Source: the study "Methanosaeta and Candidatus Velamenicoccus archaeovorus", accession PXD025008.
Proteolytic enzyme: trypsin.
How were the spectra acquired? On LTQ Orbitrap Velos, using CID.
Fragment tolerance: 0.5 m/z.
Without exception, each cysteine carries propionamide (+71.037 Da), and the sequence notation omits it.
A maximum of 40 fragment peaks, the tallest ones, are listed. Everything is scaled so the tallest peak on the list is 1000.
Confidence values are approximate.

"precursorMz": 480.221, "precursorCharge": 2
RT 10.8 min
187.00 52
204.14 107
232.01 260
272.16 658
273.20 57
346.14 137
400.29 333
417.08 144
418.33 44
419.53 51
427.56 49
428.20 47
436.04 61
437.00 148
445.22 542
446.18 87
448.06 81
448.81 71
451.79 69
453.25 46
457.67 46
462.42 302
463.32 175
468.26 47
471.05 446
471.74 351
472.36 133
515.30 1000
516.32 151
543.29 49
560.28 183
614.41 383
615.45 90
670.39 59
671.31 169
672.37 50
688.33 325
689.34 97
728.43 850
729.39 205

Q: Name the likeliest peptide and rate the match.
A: GCNVDQPR
Estimated confidence: almost certain

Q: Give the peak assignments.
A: y2 at 272.16 | y3 at 400.29 | y4 at 515.30 | y5 at 614.41 | y6 at 728.43 | y7++ at 451.79 | b2 at 232.01 | b3 at 346.14 | b4 at 445.22 | b5 at 560.28 | b6 at 688.33 | b4-NH3 at 428.20 | b5-NH3 at 543.29 | b6-H2O at 670.39 | b6-NH3 at 671.31 | a2 at 204.14 | precursor-H2O++ at 471.05 | b4 iso1 at 446.18 | y4 iso1 at 516.32 | y5 iso1 at 615.45 | b6-NH3 iso1 at 672.37 | b6 iso1 at 689.34 | y6 iso1 at 729.39